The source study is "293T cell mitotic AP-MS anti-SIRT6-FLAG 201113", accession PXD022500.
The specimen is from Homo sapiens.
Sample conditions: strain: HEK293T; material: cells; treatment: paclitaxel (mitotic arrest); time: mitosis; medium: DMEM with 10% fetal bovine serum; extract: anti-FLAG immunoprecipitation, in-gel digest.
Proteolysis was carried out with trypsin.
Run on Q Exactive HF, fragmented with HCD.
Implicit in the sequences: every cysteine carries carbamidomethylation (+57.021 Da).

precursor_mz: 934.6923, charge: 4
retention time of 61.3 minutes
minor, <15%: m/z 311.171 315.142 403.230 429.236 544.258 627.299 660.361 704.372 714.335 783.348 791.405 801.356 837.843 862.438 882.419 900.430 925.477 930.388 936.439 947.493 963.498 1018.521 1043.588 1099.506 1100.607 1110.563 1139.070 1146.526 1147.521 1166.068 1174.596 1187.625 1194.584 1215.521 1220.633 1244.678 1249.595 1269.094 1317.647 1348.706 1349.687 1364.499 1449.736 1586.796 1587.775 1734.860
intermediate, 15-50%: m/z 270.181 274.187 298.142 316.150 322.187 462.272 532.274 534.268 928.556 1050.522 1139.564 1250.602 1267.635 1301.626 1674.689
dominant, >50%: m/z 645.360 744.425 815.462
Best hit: DSLLDTSSVSEPNVSFVSHCADSNSGDIAVIEEVR (high, 90%)
Elemental formula: C155H247N43O62S | Precursor mass error: +4.9 ppm | Bonds covered: 16 of 34 | Source protein: General transcription factor 3C polypeptide 1 (GTF3C1, Q12789) | Position in protein: 551-585 | Protein's organism: Homo sapiens | Neutral mass: 3734.740 Da | Residues whose order the peaks leave open: D1-L3, T6-E11, P12-V14, S15-S18, H19-N24, V34-R35
Marked peaks:
y2: 274.19
y3: 403.23
y4: 532.27
y5: 645.36
y6: 744.43
y7: 815.46
y8: 928.56
y9: 1043.59
y10: 1100.61
y11: 1187.63
y17^2: 936.44
y21^2: 1146.53
y24^2: 1301.63
b3: 316.15
b4: 429.24
b5: 544.26
b3-H2O: 298.14
b6-H2O: 627.30
b7-H2O: 714.34
b8-H2O: 801.36
b9-H2O: 900.43
PNV internal: 311.17